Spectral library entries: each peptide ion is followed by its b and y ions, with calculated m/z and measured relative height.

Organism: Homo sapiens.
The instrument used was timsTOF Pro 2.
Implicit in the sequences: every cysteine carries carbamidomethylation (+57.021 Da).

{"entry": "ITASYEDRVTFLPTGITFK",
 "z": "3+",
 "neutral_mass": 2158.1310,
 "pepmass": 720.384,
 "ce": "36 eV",
 "peak_list": {"215.139": [44, "b2"],"286.176": [19, "b3"],"294.181": [17, "y2"],"373.208": [6, "b4"],"382.221": [64, "y7++"],"395.229": [37, "y3"],"518.259": [40, "b9++"],"565.334": [46, "y5"],"568.783": [27, "b10++"],"665.314": [6, "b6"],"666.382": [20, "y6"],"690.406": [44, "y12++"],"747.385": [27, "b13++"],"747.919": [19, "y13++"],"763.435": [100, "y7"],"812.441": [13, "y14++"],"876.519": [37, "y8"],"893.972": [12, "y15++"],"936.442": [20, "b8"],"937.488": [7, "y16++"],"973.007": [38, "y17++"],"1023.531": [51, "y18++"],"1023.587": [7, "y9"],"1124.635": [13, "y10"],"1136.558": [27, "b10"],"1223.703": [6, "y11"],"1283.627": [19, "b11"],"1379.805": [20, "y12"],"1396.711": [6, "b12"],"1493.763": [37, "b13"],"1651.833": [14, "b15"]}}

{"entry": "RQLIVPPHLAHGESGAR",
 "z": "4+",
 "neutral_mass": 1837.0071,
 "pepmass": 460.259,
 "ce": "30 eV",
 "peak_list": {"285.167": [15, "b2"],"354.232": [56, "b6++"],"390.210": [18, "y4"],"398.251": [18, "b3"],"449.230": [74, "y9++"],"511.335": [68, "b4"],"517.760": [55, "y10++"],"519.252": [32, "y5"],"576.274": [58, "y6"],"610.404": [33, "b5"],"614.813": [100, "y12++"],"713.333": [15, "y7"],"784.370": [77, "y8"],"897.454": [71, "y9"],"1034.513": [68, "y10"]}}

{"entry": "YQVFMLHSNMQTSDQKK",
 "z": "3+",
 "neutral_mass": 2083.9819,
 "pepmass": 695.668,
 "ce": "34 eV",
 "peak_list": {"292.129": [48, "b2"],"391.198": [53, "b3"],"403.266": [46, "y3"],"483.240": [90, "y8++"],"518.293": [42, "y4"],"540.261": [12, "y9++"],"560.766": [52, "b9++"],"605.325": [42, "y5"],"652.307": [85, "y11++"],"706.373": [63, "y6"],"708.849": [57, "y12++"],"774.369": [74, "y13++"],"782.391": [62, "b6"],"784.355": [35, "b13++"],"847.903": [100, "y14++"],"897.437": [94, "y15++"],"961.467": [12, "y16++"],"965.472": [12, "y8"],"1079.515": [42, "y9"],"1120.524": [21, "b9"],"1166.547": [55, "y10"],"1303.606": [27, "y11"],"1416.690": [17, "y12"]}}